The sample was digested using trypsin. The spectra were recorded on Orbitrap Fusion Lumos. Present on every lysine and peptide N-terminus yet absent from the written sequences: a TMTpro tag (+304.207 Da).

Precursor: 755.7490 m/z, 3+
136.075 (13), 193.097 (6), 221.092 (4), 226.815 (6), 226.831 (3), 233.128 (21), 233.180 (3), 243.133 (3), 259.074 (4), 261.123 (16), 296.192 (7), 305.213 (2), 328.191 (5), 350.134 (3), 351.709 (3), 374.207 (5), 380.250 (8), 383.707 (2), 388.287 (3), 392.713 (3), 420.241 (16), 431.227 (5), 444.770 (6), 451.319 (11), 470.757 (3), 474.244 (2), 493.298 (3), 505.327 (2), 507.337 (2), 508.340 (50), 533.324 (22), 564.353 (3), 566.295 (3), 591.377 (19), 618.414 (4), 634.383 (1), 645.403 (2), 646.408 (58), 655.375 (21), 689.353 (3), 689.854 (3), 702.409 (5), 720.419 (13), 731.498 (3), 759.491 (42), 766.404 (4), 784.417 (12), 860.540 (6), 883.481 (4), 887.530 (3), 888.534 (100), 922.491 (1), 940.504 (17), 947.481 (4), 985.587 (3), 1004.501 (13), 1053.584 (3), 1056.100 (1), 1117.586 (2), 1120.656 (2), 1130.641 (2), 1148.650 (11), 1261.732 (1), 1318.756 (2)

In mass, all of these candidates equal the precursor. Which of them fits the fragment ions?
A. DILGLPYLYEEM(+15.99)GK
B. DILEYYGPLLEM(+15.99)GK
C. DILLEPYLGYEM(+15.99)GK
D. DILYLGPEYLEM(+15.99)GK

C, DILLEPYLGYEM(+15.99)GK. b and y ions matched in the spectrum: 9 for A, 9 for B, 20 for C and 9 for D.

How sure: 99%
Matched peaks: 888.534 [b(5)]; 646.408 [b(3)]; 508.340 [y(2)]; 759.491 [b(4)]; 533.324 [b(2)]; 233.128 [internal PY-CO]; 655.375 [y(3)]; 591.377 [y(3)-CH4SO]; 940.504 [y(6)-CH4SO]; 261.123 [internal PY]; 420.241 [b(1)]; 720.419 [y(4)-CH4SO]; 1004.501 [y(6)]; 136.075 [immonium Y]; 784.417 [y(4)]; 451.319 [y(1)]; 1148.650 [b(7)]; 296.192 [y(3)-CH4SO²⁺]; 860.540 [a(5)]; 193.097 [internal GY-CO]; 374.207 [internal PYL]; 431.227 [internal PYLG]; 328.191 [y(3)²⁺]; 883.481 [y(5)-CH4SO]; 221.092 [internal GY]; 947.481 [y(5)]; 766.404 [y(4)-H2O]; 618.414 [a(3)]; 243.133 [internal LE]; 731.498 [a(4)]; 350.134 [internal GYE]; 1053.584 [y(7)-CH4SO]; 392.713 [y(4)²⁺]; 689.854 [y(9)²⁺ M+1]; 985.587 [b(6)]; 689.353 [y(9)²⁺]; 1120.656 [a(7)]; 1117.586 [y(7)]; 305.213 [cleaved tag]; 383.707 [y(4)-H2O²⁺]; 1318.756 [b(9)]; 505.327 [a(2)]; 1130.641 [b(7)-H2O]; 474.244 [y(5)²⁺]; 1261.732 [b(8)]